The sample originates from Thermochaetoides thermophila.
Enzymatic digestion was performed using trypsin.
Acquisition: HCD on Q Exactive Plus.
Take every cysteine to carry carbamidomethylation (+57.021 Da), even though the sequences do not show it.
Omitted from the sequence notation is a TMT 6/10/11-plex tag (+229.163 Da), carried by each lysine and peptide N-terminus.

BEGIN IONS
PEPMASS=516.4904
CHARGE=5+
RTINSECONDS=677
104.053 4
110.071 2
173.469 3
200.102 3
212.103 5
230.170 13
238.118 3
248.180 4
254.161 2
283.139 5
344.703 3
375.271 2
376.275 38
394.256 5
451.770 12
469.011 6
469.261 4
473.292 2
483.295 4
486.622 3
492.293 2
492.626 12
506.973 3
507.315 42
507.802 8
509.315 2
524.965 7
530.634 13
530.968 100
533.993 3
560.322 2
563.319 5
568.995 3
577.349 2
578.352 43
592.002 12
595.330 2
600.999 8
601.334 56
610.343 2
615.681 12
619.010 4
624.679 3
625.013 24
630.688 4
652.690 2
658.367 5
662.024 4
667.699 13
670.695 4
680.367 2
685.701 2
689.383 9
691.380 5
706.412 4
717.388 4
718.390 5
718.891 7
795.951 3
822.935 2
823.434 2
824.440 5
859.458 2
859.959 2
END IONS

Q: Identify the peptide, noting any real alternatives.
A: EAKDESKDPNAQAMK (0.99)

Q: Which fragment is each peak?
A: 376.275 [y1], 507.315 [y2], 254.161 [y2 2+], 578.352 [y3], 706.412 [y4], 394.256 [b3 2+], 451.770 [b4 2+], 492.626 [b7 3+], 795.951 [b8 2+], 530.968 [b8 3+], 563.319 [b9 3+], 601.334 [b10 3+], 625.013 [b11 3+], 667.699 [b12 3+], 691.380 [b13 3+], 689.383 [y4-NH3], 200.102 [int(AQ)], 212.103 [int(PN)], 283.139 [int(PNA)], 473.292 [int(KD)], 560.322 [int(SKD)], 104.053 [Imm-M], 230.170 [tag ion]